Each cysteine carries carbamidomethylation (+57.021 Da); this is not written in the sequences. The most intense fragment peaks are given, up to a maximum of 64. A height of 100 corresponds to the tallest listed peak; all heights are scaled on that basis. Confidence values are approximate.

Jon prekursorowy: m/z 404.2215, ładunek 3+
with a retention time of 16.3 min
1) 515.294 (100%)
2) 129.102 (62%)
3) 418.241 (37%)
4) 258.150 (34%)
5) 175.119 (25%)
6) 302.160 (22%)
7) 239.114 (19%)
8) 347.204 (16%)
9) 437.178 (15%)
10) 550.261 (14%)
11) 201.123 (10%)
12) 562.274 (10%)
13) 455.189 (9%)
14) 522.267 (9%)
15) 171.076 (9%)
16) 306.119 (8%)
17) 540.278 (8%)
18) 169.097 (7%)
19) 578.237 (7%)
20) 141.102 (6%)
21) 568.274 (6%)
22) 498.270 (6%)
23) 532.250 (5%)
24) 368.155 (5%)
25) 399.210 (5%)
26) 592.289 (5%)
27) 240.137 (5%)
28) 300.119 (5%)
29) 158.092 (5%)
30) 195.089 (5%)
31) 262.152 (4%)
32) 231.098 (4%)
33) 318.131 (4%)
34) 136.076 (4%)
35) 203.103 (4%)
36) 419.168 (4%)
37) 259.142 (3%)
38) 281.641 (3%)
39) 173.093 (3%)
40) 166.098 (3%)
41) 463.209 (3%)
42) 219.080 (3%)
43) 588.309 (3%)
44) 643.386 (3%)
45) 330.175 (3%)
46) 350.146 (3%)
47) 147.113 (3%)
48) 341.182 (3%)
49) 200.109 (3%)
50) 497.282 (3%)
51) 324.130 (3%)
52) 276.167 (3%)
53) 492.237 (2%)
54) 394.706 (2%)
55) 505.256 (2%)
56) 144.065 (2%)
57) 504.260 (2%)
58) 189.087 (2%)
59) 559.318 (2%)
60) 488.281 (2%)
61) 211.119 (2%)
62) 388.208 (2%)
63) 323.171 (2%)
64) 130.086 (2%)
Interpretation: HTESLKPAATR (0.99)
Formula: C51H87N17O17
Error: -3.2 ppm
Share of listed intensity explained: 64%
Backbone bonds with an ion: 9 of 10
Species: Homo sapiens
Order not fixed by the main ion series: H1-T2
Assigned peaks: internal PA-CO = 141.102 | y1-NH3 = 158.092 | internal PA = 169.097 | internal AT = 173.093 | y1 = 175.119 | internal SL = 201.123 | internal TE-CO = 203.103 | a2 = 211.119 | internal TE = 231.098 | b2 = 239.114 | y5(2+) = 258.150 | y2-NH3 = 259.142 | y2 = 276.167 | internal TES-H2O = 300.119 | internal TES = 318.131 | y3-NH3 = 330.175 | internal PAAT = 341.182 | y3 = 347.204 | b3-H2O = 350.146 | b3 = 368.155 | b7-H2O(2+) = 388.208 | y4 = 418.241 | b4-H2O = 437.178 | b4 = 455.189 | y5-H2O = 497.282 | y5-NH3 = 498.270 | y5 = 515.294 | a5 = 540.278 | b5-H2O = 550.261 | b5 = 568.274 | y6 = 643.386

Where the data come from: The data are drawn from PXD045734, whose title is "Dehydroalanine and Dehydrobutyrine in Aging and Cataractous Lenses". The sample material stems from Homo sapiens. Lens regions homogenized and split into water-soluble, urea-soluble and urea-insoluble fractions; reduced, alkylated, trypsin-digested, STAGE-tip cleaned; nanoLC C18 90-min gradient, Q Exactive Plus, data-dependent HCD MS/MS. The sample: material: lens fiber cells; extract: urea-insoluble fraction. The peptides result from digestion with trypsin. Tandem mass spectra were obtained by HCD.